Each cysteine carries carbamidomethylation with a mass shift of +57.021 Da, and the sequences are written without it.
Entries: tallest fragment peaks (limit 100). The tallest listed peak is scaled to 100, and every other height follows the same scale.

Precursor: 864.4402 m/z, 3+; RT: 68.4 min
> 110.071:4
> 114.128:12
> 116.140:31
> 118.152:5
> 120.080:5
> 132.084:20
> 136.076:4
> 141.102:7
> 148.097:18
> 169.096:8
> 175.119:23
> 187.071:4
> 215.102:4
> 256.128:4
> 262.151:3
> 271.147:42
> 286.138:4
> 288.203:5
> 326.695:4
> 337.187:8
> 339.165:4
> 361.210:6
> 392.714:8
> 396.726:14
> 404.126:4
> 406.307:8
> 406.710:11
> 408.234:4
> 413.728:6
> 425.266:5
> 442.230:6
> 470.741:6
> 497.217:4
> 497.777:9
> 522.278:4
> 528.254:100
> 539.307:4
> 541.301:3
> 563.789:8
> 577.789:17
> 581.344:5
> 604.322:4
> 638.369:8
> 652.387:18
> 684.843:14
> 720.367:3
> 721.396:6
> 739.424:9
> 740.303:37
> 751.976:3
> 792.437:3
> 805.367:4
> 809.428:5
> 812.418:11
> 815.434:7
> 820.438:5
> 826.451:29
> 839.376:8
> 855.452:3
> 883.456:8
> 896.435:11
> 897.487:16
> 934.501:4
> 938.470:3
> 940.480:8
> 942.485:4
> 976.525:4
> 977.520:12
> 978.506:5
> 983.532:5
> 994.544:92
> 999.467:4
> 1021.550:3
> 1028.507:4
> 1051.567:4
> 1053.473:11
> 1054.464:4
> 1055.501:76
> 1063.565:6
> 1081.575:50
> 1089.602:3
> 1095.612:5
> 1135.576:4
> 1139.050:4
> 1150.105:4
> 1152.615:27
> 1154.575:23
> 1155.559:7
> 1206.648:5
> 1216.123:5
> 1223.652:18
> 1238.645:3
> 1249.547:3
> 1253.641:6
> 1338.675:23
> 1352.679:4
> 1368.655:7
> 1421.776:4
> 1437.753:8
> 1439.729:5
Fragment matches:
175.119 y1+ +R
288.203 y2+ +L
425.266 y3+ +H
539.307 y4+ +N
638.369 y5+ +V
739.424 y6+ +T
826.451 y7+ +S
413.728 y7++
897.487 y8+ +A
994.544 y9+ +P
497.777 y9++
1081.575 y10+ +S
541.301 y10++
1152.615 y11+ +A
1223.652 y12+ +A
1338.675 y13+ +D
1437.753 y14+ +V
581.344 b5+
652.387 b6+ +A
326.695 b6++
812.418 b7+ +C
406.710 b7++
883.456 b8+ +A
442.230 b8++
940.480 b9+ +G
470.741 b9++
1055.501 b10+ +D
528.254 b10++
1154.575 b11+ +V
577.789 b11++
1253.641 b12+ +V
1368.655 b13+ +D
684.843 b13++
720.367 b14++ +A
408.234 y3-NH3+
522.278 y4-NH3+
361.210 y6-H2O++
809.428 y7-NH3+
976.525 y9-H2O+
977.520 y9-NH3+
1063.565 y10-H2O+
1135.576 y11-NH3+
132.084 a1+
141.102 internal-PA-CO
169.096 internal-PA
187.071 internal-DA
215.102 internal-DV
256.128 internal-ASP
286.138 internal-VDA
337.187 internal-PPAA
404.126 internal-CAGD
497.217 internal-PPAAC
110.071 imm H
Assignment: (+28.03)-MK(+28.03)PPAACAGDVVDAASPASTVNHLR
Probability: 90%
Lower-ranked matches: -
Formula: C110H183N33O35S2; Theoretical neutral mass: 2590.2996 Da; Precursor mass error: -0.3 ppm; Cleavages seen: 20 of 24; Protein: Thimet oligopeptidase (Thop1, Q8C1A5); Position in protein: 1-25; Protein's organism: Mus musculus; Residues the ladder does not order: M1-A5

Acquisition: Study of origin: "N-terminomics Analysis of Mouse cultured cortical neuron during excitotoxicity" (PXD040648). Sample origin: Mus musculus. Sample conditions: strain: C57BL/6; material: primary cortical neurons (embryonic, 7 days in vitro); medium: neurobasal medium with B27; extract: N-terminal peptide enrichment (TAILS); fraction: fraction 2. The peptides come from proteins digested with trypsin. Fragmentation: HCD; instrument: LTQ Orbitrap.